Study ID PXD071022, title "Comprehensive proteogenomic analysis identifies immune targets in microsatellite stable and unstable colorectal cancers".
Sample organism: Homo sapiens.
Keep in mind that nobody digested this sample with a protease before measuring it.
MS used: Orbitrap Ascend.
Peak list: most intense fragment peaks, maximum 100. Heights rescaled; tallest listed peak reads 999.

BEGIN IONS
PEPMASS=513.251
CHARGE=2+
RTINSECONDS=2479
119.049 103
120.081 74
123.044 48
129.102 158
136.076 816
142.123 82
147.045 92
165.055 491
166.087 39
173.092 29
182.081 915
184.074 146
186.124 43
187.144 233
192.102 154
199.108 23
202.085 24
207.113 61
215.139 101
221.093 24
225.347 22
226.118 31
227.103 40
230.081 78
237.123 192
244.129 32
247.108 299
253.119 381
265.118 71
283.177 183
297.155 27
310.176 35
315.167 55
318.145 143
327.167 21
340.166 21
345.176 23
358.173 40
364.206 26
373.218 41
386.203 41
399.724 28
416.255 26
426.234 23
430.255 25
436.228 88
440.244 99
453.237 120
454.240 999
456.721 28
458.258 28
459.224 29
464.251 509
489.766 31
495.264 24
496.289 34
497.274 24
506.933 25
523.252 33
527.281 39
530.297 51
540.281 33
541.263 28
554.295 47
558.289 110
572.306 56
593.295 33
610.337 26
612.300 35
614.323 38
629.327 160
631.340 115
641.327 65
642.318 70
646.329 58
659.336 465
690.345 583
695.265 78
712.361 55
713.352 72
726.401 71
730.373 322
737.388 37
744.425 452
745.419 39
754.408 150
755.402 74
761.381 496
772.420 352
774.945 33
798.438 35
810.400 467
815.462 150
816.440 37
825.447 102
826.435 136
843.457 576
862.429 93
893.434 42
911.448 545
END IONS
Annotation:
y1	182.081
y2	310.176
y4	464.251
y5	593.295
y6	690.345
y7	761.381
y8	862.429
b2	265.118
b2-H2O	247.108
b3-H2O	318.145
a2	237.123
PGK internal	283.177
imm(Y)	136.076
Best match: YTAPEPGKY
Assignment confidence: high, 99%
Calculated monoisotopic mass: 1024.4866 Da; Bonds covered: 7 of 8; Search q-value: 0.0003; Protein match: Filamin-C (FLNC, Q14315); Protein's organism: Homo sapiens; Residues the ladder does not order: P6-G7
Likely interfering peptide: ITDKNSLAY [z=2] - b2 215.139, y2 253.119, y4 453.237, b4 458.258, b5 572.306, b6 659.336, b7 772.420, y7 810.400, b8 843.457, y8 911.448